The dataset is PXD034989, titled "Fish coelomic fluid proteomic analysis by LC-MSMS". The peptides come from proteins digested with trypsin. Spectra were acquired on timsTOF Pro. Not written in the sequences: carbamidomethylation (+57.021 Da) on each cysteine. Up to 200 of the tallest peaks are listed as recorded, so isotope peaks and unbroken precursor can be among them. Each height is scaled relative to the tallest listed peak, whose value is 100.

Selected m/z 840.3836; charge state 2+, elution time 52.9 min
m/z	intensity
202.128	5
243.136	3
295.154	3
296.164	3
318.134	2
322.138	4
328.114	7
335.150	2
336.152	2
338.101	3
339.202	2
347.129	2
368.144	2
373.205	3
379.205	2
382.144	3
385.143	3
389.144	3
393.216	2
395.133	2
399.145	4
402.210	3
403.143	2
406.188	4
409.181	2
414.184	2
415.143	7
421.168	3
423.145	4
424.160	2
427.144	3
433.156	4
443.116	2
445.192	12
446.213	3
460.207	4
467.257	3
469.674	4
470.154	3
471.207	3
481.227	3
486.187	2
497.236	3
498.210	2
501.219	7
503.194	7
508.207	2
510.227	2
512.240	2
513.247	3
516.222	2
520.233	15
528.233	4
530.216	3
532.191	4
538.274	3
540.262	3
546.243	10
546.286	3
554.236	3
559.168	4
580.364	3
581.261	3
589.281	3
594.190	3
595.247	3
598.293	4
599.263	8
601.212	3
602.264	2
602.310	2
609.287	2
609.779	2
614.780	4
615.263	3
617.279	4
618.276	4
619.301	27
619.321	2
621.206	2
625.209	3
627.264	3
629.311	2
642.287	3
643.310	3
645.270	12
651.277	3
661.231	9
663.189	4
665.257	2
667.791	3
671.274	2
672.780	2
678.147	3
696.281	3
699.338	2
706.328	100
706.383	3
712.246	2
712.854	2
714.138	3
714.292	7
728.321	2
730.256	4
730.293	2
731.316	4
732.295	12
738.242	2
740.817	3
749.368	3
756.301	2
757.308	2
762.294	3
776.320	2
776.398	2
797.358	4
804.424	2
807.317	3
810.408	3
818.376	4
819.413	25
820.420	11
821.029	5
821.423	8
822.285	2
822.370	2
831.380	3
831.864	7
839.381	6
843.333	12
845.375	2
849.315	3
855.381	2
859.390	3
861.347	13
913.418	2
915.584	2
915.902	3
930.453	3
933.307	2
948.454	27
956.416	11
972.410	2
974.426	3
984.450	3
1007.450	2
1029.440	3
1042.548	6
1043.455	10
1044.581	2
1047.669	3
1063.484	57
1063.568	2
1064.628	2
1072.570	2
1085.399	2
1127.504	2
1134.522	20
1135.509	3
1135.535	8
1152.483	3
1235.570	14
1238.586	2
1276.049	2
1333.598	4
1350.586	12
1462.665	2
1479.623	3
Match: SLEDTADELSVNACR
Confidence: 0.99
Molecular formula: C66H110N20O29S | Theoretical neutral mass: 1678.7468 Da | Share of listed intensity explained: 55% | Backbone bonds with an ion: 12 of 14 | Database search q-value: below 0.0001
Peak annotations: 243.136 = internal-LE, 335.150 = y2, 403.143 = internal-DTAD, 406.188 = y3, 445.192 = b4, 503.194 = y4-17, 520.233 = y4, 528.233 = b5-18, 546.243 = b5, 589.281 = a6, 599.263 = b6-18, 602.264 = y5-17, 609.287 = y11-18(2+), 609.779 = y11-17(2+), 617.279 = b6, 619.301 = y5, 706.328 = y6, 714.292 = b7-18, 731.316 = y13-18(2+), 732.295 = b7, 819.413 = y7, 820.420 = y7+i, 821.423 = y7+2i, 831.380 = p-18(2+), 831.864 = p-17(2+), 843.333 = b8-18, 861.347 = b8, 930.453 = y8-18, 948.454 = y8, 956.416 = b9-18, 974.426 = b9, 1043.455 = b10-18, 1063.484 = y9, 1134.522 = y10, 1135.535 = y10+i, 1235.570 = y11, 1350.586 = y12, 1479.623 = y13